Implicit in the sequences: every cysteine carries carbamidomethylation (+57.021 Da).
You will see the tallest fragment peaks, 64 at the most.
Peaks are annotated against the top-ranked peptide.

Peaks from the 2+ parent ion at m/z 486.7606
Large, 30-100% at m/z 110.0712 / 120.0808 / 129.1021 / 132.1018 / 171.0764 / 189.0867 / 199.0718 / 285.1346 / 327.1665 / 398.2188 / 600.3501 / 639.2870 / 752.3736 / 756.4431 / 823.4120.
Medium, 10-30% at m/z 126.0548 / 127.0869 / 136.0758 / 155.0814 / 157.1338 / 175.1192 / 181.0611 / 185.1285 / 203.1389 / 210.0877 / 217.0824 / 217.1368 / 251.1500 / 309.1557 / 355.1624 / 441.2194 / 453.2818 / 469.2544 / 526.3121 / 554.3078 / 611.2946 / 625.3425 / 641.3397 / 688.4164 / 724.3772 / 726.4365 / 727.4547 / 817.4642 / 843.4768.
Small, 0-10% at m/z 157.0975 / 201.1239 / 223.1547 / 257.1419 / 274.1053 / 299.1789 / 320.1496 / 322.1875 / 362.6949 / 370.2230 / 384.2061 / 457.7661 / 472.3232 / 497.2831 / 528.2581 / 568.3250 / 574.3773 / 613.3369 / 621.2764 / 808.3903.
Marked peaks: Imm-H at 110.0712 | Imm-F at 120.0808 | internal-GV-CO at 129.1021 | y1 at 132.1018 | internal-GV at 157.0975 | y2-H2O at 185.1285 | a2 at 189.0867 | b2-H2O at 199.0718 | y2 at 203.1389 | b2 at 217.0824 | internal-HL-CO at 223.1547 | internal-HL at 251.1500 | internal-FH-CO at 257.1419 | b3 at 274.1053 | internal-FH at 285.1346 | b6-H2O++ at 320.1496 | internal-HLA at 322.1875 | b4-H2O at 355.1624 | internal-VFH at 384.2061 | internal-FHL at 398.2188 | y4 at 453.2818 | internal-FHLA at 469.2544 | y5 at 600.3501 | b6-H2O at 639.2870 | b7-H2O at 752.3736 | y7 at 756.4431 | b8-H2O at 823.4120 | y8 at 843.4768
Putative peptide: ESGVFHLAL (confidence 99%)
Formula: C45H69N11O13 | Theoretical neutral mass: 971.5076 Da | Error: -1.0 ppm | Share of listed intensity explained: 64% | Cleavages seen: 7 of 8 | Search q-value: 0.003 | Precursor neutral mass: 971.507 Da | Peptide ends: one end was not made by the enzyme | Residues whose order the peaks leave open: H6-L7

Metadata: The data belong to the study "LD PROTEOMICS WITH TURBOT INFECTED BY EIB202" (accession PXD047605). The sample comes from Scophthalmus maximus. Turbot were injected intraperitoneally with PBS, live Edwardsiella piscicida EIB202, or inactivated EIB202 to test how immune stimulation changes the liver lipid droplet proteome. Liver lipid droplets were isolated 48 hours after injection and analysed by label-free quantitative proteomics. Conditions of this sample: material: liver lipid droplets; time: 48 hours post-injection; treatment: PBS injection (control). Peptides were generated by digestion with trypsin. For these measurements the instrument was Q Exactive HF and fragmentation was done by HCD.